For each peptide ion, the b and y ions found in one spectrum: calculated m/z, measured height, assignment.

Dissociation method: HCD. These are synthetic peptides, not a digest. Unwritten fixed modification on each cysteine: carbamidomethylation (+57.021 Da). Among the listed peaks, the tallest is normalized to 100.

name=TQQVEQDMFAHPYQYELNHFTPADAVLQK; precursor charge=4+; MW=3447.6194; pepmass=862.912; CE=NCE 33
147.113 | 40 y1
230.114 | 100 b2
244.166 | 20 y4^2
275.171 | 24 y2
358.172 | 40 b3
388.255 | 31 y3
457.241 | 11 b4
487.324 | 11 y4
558.361 | 15 y5
788.348 | 9 b13^2
841.478 | 35 y8
873.446 | 9 y15^2
912.436 | 10 y23^3
942.525 | 34 y9
964.429 | 20 b24^3
998.136 | 13 y25^3
1031.159 | 14 y26^3
1067.534 | 41 y18^2
1089.594 | 25 y10
1304.582 | 10 b21^2

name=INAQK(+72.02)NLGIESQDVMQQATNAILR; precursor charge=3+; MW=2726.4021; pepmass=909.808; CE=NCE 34
175.119 | 77 y1
228.134 | 31 b2
288.203 | 42 y2
299.171 | 22 b3
401.287 | 18 y3
427.230 | 14 b4
472.324 | 27 y4
586.367 | 26 y5
627.346 | 24 b5
687.415 | 62 y6
741.389 | 18 b6
742.373 | 5 b13^2
758.452 | 84 y7
854.473 | 28 b7
886.510 | 93 y8
911.495 | 19 b8
1014.569 | 90 y9
1024.579 | 18 b9
1145.609 | 100 y10
1153.621 | 7 b10
1244.678 | 25 y11
1359.705 | 28 y12
1574.796 | 11 y14

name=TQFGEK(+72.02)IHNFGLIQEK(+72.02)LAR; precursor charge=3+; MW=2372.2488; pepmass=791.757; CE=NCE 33
175.119 | 26 y1
230.114 | 100 b2
246.156 | 12 y2
359.240 | 11 y3
377.182 | 6 b3
559.356 | 20 y4
688.399 | 19 y5
749.412 | 26 y12^2
805.954 | 5 y13^2
816.457 | 50 y6
906.012 | 10 y14^2
929.541 | 29 y7
999.044 | 20 y16^2
1013.505 | 3 b8
1042.625 | 10 y8
1064.557 | 13 b17^2
1072.579 | 55 y17^2
1099.647 | 45 y9
1246.715 | 32 y10
1331.638 | 3 b11
1360.758 | 47 y11
1497.817 | 44 y12
1610.901 | 5 y13

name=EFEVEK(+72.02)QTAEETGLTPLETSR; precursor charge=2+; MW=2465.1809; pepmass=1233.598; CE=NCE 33
175.119 | 25 y1
277.118 | 28 b2
363.199 | 44 y3
406.161 | 42 b3
702.378 | 100 y6
803.426 | 40 y7
973.531 | 33 y9
1074.579 | 31 y10
1203.622 | 23 y11
1332.664 | 20 y12
1403.701 | 20 y13
1504.749 | 31 y14

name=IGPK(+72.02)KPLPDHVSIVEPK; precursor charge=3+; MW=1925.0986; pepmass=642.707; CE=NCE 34
147.113 | 19 y1
171.113 | 11 b2
187.108 | 1 y3^2
244.166 | 100 y2
268.166 | 2 b3
373.208 | 5 y3
454.764 | 12 y8^2
468.282 | 7 b4
472.277 | 5 y4
512.277 | 2 y9^2
560.803 | 17 y10^2
578.330 | 7 b10^2
585.361 | 2 y5
596.377 | 4 b5
617.346 | 3 y11^2
627.864 | 6 b11^2
665.872 | 10 y12^2
671.380 | 14 b12^2
672.393 | 40 y6
693.429 | 7 b6
727.922 | 4 b13^2
729.919 | 10 y13^2
771.461 | 15 y7
777.456 | 3 b14^2
806.513 | 6 b7
829.977 | 3 y14^2
841.977 | 4 b15^2
878.504 | 4 y15^2
907.015 | 9 y16^2
908.520 | 10 y8
1018.593 | 4 b9
1023.547 | 3 y9
1120.600 | 14 y10
1330.737 | 13 y12

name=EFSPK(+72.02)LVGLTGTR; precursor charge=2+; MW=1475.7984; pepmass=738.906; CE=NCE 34
175.119 | 100 y1
277.118 | 5 b2
333.188 | 3 y3
434.236 | 6 y4
547.320 | 2 y5
557.335 | 7 y10^2
604.341 | 25 y6
703.410 | 30 y7
816.494 | 21 y8
1016.610 | 4 y9
1113.663 | 12 y10
1200.695 | 4 y11

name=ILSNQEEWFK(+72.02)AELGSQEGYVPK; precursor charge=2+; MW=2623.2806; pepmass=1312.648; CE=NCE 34
147.113 | 18 y1
227.175 | 10 b2
244.166 | 100 y2
314.207 | 11 b3
343.234 | 20 y3
428.250 | 8 b4
563.319 | 19 y5
692.361 | 10 y6
814.394 | 10 b7
907.452 | 10 y8
964.473 | 37 y9
1077.557 | 22 y10
1147.542 | 9 b9
1206.600 | 24 y11
1277.637 | 37 y12
1477.753 | 25 y13
1624.822 | 21 y14
1810.901 | 8 y15

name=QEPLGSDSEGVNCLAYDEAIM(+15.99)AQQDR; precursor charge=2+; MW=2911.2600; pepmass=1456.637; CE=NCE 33
175.119 | 92 y1
617.300 | 100 y5
764.336 | 72 y6
1077.499 | 71 y9

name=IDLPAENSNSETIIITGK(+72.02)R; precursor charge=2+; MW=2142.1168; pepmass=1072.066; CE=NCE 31
175.119 | 24 y1
229.118 | 23 b2
342.202 | 14 b3
375.235 | 3 y2
432.257 | 35 y3
439.255 | 6 b4
510.292 | 8 b5
533.304 | 75 y4
639.335 | 8 b6
646.388 | 72 y5
752.902 | 1 y13^2
753.378 | 4 b7
759.472 | 60 y6
817.423 | 1 y14^2
840.410 | 2 b8
852.942 | 1 y15^2
872.556 | 19 y7
901.468 | 100 y16^2
954.453 | 2 b9
958.010 | 21 y17^2
973.604 | 19 y8
1041.485 | 3 b10
1102.647 | 19 y9
1170.527 | 2 b11
1189.679 | 19 y10
1271.575 | 1 b12
1303.722 | 15 y11
1384.659 | 1 b13
1390.754 | 20 y12
1497.743 | 1 b14
1504.797 | 23 y13
1610.827 | 1 b15
1633.839 | 10 y14
1704.876 | 4 y15
1801.929 | 11 y16

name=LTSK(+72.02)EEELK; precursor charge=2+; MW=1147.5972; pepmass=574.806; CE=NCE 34
147.113 | 36 y1
215.139 | 31 b2
260.197 | 28 y2
302.171 | 7 b3
389.239 | 8 y3
424.224 | 4 y6^2
467.740 | 10 y7^2
518.282 | 16 y4
647.325 | 37 y5
847.441 | 26 y6
934.473 | 100 y7
1002.499 | 6 b8
1035.520 | 52 y8

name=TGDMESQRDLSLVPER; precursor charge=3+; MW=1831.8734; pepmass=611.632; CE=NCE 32
159.076 | 85 b2
175.119 | 85 y1
250.645 | 3 y4^2
274.103 | 100 b3
304.162 | 5 y2
401.214 | 58 y3
500.283 | 36 y4
534.186 | 12 b5
542.809 | 10 y9^2
567.248 | 8 b10^2
606.838 | 17 y10^2
613.367 | 50 y5
650.354 | 62 y11^2
667.306 | 4 b12^2
700.399 | 49 y6
714.876 | 34 y12^2
765.367 | 4 b14^2
780.396 | 84 y13^2
813.483 | 30 y7
837.909 | 90 y14^2
866.420 | 60 y15^2
928.510 | 4 y8
1020.405 | 10 b9
1220.521 | 8 b11

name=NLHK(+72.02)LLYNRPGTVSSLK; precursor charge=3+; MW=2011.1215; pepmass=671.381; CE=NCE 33
147.113 | 90 y1
228.134 | 58 b2
260.197 | 20 y2
347.229 | 27 y3
365.193 | 37 b3
434.261 | 18 y4
565.309 | 35 b4
611.333 | 39 y11^2
612.846 | 22 b9^2
667.875 | 52 y12^2
678.393 | 27 b5
724.417 | 67 y13^2
740.407 | 17 b12^2
788.451 | 25 y8
791.477 | 16 b6
824.475 | 100 y14^2
876.973 | 17 b15^2
893.005 | 47 y15^2
1447.827 | 14 y13

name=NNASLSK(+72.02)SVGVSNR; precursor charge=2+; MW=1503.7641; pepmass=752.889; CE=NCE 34
175.119 | 26 y1
229.093 | 71 b2
289.162 | 6 y2
300.130 | 47 b3
376.194 | 34 y3
387.162 | 13 b4
475.262 | 9 y4
532.284 | 53 y5
631.352 | 20 y6
718.384 | 53 y7
918.500 | 36 y8
1005.532 | 100 y9
1118.616 | 39 y10
1205.648 | 69 y11
1276.686 | 28 y12

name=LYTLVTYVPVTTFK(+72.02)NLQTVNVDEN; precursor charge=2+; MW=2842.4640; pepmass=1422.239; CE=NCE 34
133.061 | 33 y1
262.103 | 19 y2
277.155 | 50 b2
377.130 | 43 y3
378.202 | 100 b3
476.199 | 10 y4
491.286 | 27 b4
590.242 | 28 y5
590.355 | 35 b5
691.403 | 22 b6
790.358 | 5 y7
854.466 | 20 b7
918.416 | 8 y8
953.534 | 15 b8
1145.543 | 5 y10
1184.644 | 33 b20^2
1498.819 | 8 b13